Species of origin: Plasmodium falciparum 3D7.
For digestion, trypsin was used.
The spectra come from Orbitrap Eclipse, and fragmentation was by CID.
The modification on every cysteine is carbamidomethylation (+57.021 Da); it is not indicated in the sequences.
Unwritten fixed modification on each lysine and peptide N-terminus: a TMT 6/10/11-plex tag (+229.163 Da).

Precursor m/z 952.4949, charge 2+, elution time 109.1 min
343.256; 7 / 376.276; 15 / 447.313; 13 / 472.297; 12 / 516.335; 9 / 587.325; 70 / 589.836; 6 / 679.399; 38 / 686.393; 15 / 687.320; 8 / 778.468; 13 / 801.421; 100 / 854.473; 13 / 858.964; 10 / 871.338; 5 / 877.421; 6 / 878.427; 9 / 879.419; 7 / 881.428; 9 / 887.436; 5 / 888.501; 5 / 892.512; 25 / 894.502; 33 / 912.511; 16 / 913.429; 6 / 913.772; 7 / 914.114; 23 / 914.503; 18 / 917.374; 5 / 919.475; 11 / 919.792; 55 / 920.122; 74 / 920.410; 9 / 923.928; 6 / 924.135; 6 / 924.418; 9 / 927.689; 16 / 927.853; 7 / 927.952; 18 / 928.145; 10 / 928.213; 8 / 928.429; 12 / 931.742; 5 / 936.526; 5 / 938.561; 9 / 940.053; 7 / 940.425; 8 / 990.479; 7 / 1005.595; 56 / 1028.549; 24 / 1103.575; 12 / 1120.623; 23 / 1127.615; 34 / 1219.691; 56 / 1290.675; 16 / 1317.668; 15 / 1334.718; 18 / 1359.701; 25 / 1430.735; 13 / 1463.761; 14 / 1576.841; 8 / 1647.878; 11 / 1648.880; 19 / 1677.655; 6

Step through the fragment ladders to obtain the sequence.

The 2+ precursor at m/z 952.4949 corresponds to a neutral mass of 1902.975 Da.

y-ion ladder, read starting at the C-terminus, from H2O plus a proton (19.018):
y1 376.276: +357.258 = K(+229.16)
y2 447.313: +71.037 = A
y ion 990.479: +543.166 = residues left unassigned
y ion 1103.575: +113.096 = L/I
y ion 1317.668: +214.093 = a gap, perhaps D + V
The whole peptide (MH+) lies 586.31 above the last y ion, matching residues left unassigned

Reading the b ions from the N-terminus, with a proton (1.007) as the start:
b1 343.256: +342.249 = L/I with the terminal +229.16
b2 472.297: +129.041 = E
b3 587.325: +115.028 = D
b4 686.393: +99.068 = V
b5 801.421: +115.028 = D
b6 914.503: +113.082 = L/I
b7 1028.549: +114.046 = N
b8 1127.615: +99.066 = V
b9 1290.675: +163.060 = Y
Remainder from the last b ion to MH+ minus water: 595.30 = residues left unassigned

The complement of y 447.313 lies 167.00 from b 1290.675: S(+79.97)

Assigned peptide IEDVDINVYS[Phospho]AK, theoretical mass 1902.975 Da. The mass differences alone cannot distinguish L from I.

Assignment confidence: confident, 99%
Interpreted peaks: 376.276 -> y1+, 447.313 -> y2+, 990.479 -> y6+, 1103.575 -> y7+, 1317.668 -> y9+, 343.256 -> b1+, 472.297 -> b2+, 587.325 -> b3+, 686.393 -> b4+, 801.421 -> b5+, 914.503 -> b6+, 1028.549 -> b7+, 1127.615 -> b8+, 1290.675 -> b9+, 516.335 -> y3-H3PO4+, 679.399 -> y4-H3PO4+, 778.468 -> y5-H3PO4+, 892.512 -> y6-H3PO4+, 1005.595 -> y7-H3PO4+, 1120.623 -> y8-H3PO4+, 1219.691 -> y9-H3PO4+, 1334.718 -> y10-H3PO4+, 1463.761 -> y11-H3PO4+, 1359.701 -> b10-H3PO4+, 1430.735 -> b11-H3PO4+